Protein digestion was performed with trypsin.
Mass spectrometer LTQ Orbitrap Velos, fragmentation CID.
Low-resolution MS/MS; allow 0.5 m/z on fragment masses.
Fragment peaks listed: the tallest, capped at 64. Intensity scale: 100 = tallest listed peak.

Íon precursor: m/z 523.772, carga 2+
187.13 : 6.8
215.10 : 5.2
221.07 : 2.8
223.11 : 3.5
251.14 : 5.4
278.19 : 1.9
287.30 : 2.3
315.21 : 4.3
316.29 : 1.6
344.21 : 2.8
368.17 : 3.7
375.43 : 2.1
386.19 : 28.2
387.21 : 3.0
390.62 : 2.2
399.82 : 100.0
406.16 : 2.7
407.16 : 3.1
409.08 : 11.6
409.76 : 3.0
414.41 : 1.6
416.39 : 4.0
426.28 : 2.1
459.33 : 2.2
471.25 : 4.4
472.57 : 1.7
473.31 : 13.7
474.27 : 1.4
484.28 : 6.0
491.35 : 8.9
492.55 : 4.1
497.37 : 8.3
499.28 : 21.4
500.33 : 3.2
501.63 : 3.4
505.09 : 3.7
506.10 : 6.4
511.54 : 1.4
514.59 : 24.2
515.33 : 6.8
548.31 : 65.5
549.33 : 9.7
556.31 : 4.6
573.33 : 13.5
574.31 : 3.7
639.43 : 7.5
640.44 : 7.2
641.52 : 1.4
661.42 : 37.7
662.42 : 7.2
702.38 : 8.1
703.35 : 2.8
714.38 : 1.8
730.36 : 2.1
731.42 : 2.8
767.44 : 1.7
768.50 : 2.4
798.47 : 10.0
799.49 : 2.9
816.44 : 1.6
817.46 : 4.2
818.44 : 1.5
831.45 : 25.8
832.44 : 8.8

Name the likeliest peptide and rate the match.
1. TFHIGGTASR 99%

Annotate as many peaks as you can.
mz,ion
221.07,a2
315.21,y3-H2O
368.17,b3-H2O
386.19,b3
387.21,b3 iso1
399.82,y8^2
471.25,a4
473.31,y5-H2O or y9^2
491.35,y5
499.28,b4
500.33,b4 iso1
514.59,prec-H2O^2
548.31,y6
549.33,y6 iso1
556.31,b5
661.42,y7
662.42,y7 iso1
714.38,b7
767.44,b8-H2O
798.47,y8
799.49,y8 iso1

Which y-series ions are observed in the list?
y5, y6, y7 and y8.

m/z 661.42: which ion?
m/z 661.42 is due to y7, that is, the last 7 residues (IGGTASR), charge 1+.

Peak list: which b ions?
b3, b4, b5 and b7.

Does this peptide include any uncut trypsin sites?
Zero.